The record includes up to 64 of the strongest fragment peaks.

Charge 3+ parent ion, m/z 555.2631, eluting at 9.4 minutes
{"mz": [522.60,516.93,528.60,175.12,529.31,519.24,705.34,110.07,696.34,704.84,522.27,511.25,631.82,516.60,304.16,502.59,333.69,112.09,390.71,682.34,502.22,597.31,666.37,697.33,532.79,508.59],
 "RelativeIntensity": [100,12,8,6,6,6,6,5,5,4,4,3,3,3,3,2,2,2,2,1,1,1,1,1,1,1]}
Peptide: (+229.16)-GLEHNQRES(+79.97)ER, probability 0.99
Molecular formula: C61[13C]4H108N22[15N]O26P; Calculated mass: 1662.7678 Da; Error: -0.2 ppm; Bond coverage: 7 of 10; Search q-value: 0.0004; From protein: Unconventional myosin-IXb isoform X1 (si:zfos-588f8.1, A0AB32TFS6); Precursor neutral mass: 1662.767 Da
Identified fragments: 110.07 is imm. H; 112.09 is imm. R-NH3; 175.12 is y1; 304.16 is y2; 333.69 is b4++; 390.71 is b5++; 502.22 is y4-H3PO4; 519.24 is y8-H3PO4++; 522.60 is prec-H3PO4+++; 529.31 is b3; 532.79 is b7++; 597.31 is b8++; 631.82 is b9-H3PO4++; 666.37 is b4; 696.34 is b10-H3PO4++

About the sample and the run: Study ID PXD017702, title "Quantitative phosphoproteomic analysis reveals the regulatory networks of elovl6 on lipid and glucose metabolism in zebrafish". Source species: Danio rerio. Protease for the digest: trypsin. The instrument was Q Exactive Plus, and the fragmentation method was HCD.